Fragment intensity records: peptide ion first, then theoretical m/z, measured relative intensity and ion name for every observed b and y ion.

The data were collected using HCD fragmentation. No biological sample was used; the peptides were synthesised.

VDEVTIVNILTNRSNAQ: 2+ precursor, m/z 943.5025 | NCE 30
	m_z=147.076; rel=120; annotation=y1
	m_z=215.103; rel=270; annotation=b2
	m_z=218.114; rel=90; annotation=y2
	m_z=332.156; rel=20; annotation=y3
	m_z=344.145; rel=799; annotation=b3
	m_z=419.188; rel=20; annotation=y4
	m_z=443.214; rel=190; annotation=b4
	m_z=544.261; rel=200; annotation=b5
	m_z=575.290; rel=120; annotation=y5
	m_z=657.345; rel=190; annotation=b6
	m_z=689.333; rel=230; annotation=y6
	m_z=756.414; rel=60; annotation=b7
	m_z=790.380; rel=559; annotation=y7
	m_z=870.457; rel=60; annotation=b8
	m_z=903.464; rel=789; annotation=y8
	m_z=983.541; rel=90; annotation=b9
	m_z=1016.548; rel=250; annotation=y9
	m_z=1130.591; rel=939; annotation=y10
	m_z=1229.660; rel=999; annotation=y11
	m_z=1342.744; rel=290; annotation=y12
	m_z=1443.791; rel=390; annotation=y13
	m_z=1467.817; rel=30; annotation=b13
	m_z=1542.860; rel=30; annotation=y14
	m_z=1554.849; rel=20; annotation=b14
	m_z=1668.891; rel=20; annotation=b15

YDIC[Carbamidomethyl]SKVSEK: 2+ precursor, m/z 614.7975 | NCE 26
	m_z=147.113; rel=130; annotation=y1
	m_z=276.155; rel=40; annotation=y2
	m_z=279.098; rel=350; annotation=b2
	m_z=363.187; rel=160; annotation=y3
	m_z=392.182; rel=100; annotation=b3
	m_z=419.210; rel=90; annotation=y7^2
	m_z=462.256; rel=80; annotation=y4
	m_z=475.752; rel=999; annotation=y8^2
	m_z=533.266; rel=350; annotation=y9^2
	m_z=552.212; rel=50; annotation=b4
	m_z=590.351; rel=60; annotation=y5
	m_z=639.244; rel=20; annotation=b5
	m_z=677.383; rel=280; annotation=y6
	m_z=767.339; rel=40; annotation=b6
	m_z=837.413; rel=589; annotation=y7
	m_z=866.408; rel=110; annotation=b7
	m_z=950.498; rel=280; annotation=y8
	m_z=953.440; rel=30; annotation=b8
	m_z=1065.525; rel=130; annotation=y9
	m_z=1082.482; rel=90; annotation=b9

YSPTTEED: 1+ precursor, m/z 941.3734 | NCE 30
	m_z=134.045; rel=30; annotation=y1
	m_z=251.103; rel=60; annotation=b2
	m_z=263.087; rel=170; annotation=y2
	m_z=348.155; rel=20; annotation=b3
	m_z=392.130; rel=40; annotation=y3
	m_z=449.203; rel=50; annotation=b4
	m_z=493.178; rel=130; annotation=y4
	m_z=550.251; rel=30; annotation=b5
	m_z=594.225; rel=50; annotation=y5
	m_z=679.293; rel=60; annotation=b6
	m_z=691.278; rel=999; annotation=y6
	m_z=778.310; rel=50; annotation=y7
	m_z=808.336; rel=40; annotation=b7

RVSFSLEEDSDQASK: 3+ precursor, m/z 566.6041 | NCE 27
	m_z=147.113; rel=140; annotation=y1
	m_z=234.145; rel=150; annotation=y2
	m_z=289.158; rel=20; annotation=b5^2
	m_z=305.182; rel=100; annotation=y3
	m_z=343.209; rel=30; annotation=b3
	m_z=410.222; rel=60; annotation=b7^2
	m_z=433.241; rel=90; annotation=y4
	m_z=490.277; rel=160; annotation=b4
	m_z=548.267; rel=170; annotation=y5
	m_z=577.309; rel=759; annotation=b5
	m_z=635.299; rel=340; annotation=y6
	m_z=690.393; rel=999; annotation=b6
	m_z=750.326; rel=649; annotation=y7
	m_z=819.436; rel=569; annotation=b7
	m_z=879.369; rel=759; annotation=y8
	m_z=948.479; rel=30; annotation=b8
	m_z=1008.412; rel=310; annotation=y9

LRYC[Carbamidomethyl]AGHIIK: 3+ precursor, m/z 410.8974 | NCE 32
	m_z=147.113; rel=460; annotation=y1
	m_z=217.132; rel=10; annotation=b3^2
	m_z=255.674; rel=180; annotation=y4^2
	m_z=260.197; rel=210; annotation=y2
	m_z=270.192; rel=210; annotation=b2
	m_z=284.184; rel=50; annotation=y5^2
	m_z=297.147; rel=50; annotation=b4^2
	m_z=319.703; rel=10; annotation=y6^2
	m_z=332.665; rel=10; annotation=b5^2
	m_z=361.176; rel=10; annotation=b6^2
	m_z=373.281; rel=150; annotation=y3
	m_z=429.706; rel=999; annotation=b7^2
	m_z=433.256; rel=130; annotation=b3
	m_z=486.248; rel=110; annotation=b8^2
	m_z=510.340; rel=80; annotation=y4
	m_z=542.790; rel=20; annotation=b9^2
	m_z=559.300; rel=50; annotation=y9^2
	m_z=567.361; rel=130; annotation=y5
	m_z=593.286; rel=200; annotation=b4
	m_z=638.398; rel=70; annotation=y6
	m_z=664.324; rel=80; annotation=b5
	m_z=721.345; rel=629; annotation=b6
	m_z=798.429; rel=10; annotation=y7
	m_z=858.404; rel=300; annotation=b7
	m_z=971.488; rel=20; annotation=b8

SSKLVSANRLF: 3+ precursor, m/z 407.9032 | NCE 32
	m_z=166.086; rel=220; annotation=y1
	m_z=175.071; rel=50; annotation=b2
	m_z=279.170; rel=80; annotation=y2
	m_z=303.166; rel=120; annotation=b3
	m_z=416.250; rel=360; annotation=b4
	m_z=435.271; rel=150; annotation=y3
	m_z=515.319; rel=170; annotation=b5
	m_z=549.314; rel=999; annotation=y4
	m_z=620.352; rel=749; annotation=y5
	m_z=707.383; rel=819; annotation=y6
	m_z=806.452; rel=150; annotation=y7
	m_z=919.536; rel=140; annotation=y8

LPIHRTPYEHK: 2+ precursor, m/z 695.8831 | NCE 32
	m_z=147.113; rel=190; annotation=y1
	m_z=211.144; rel=310; annotation=b2
	m_z=284.172; rel=619; annotation=y2
	m_z=324.228; rel=40; annotation=b3
	m_z=413.214; rel=70; annotation=y3
	m_z=461.287; rel=60; annotation=b4
	m_z=534.273; rel=190; annotation=y8^2
	m_z=554.301; rel=220; annotation=b9^2
	m_z=590.815; rel=110; annotation=y9^2
	m_z=617.388; rel=150; annotation=b5
	m_z=622.830; rel=509; annotation=b10^2
	m_z=639.341; rel=839; annotation=y10^2
	m_z=673.330; rel=140; annotation=y5
	m_z=718.436; rel=140; annotation=b6
	m_z=774.378; rel=140; annotation=y6
	m_z=930.479; rel=150; annotation=y7
	m_z=978.552; rel=150; annotation=b8
	m_z=1067.538; rel=310; annotation=y8
	m_z=1107.595; rel=999; annotation=b9
	m_z=1180.622; rel=180; annotation=y9
	m_z=1244.653; rel=170; annotation=b10
	m_z=1277.675; rel=40; annotation=y10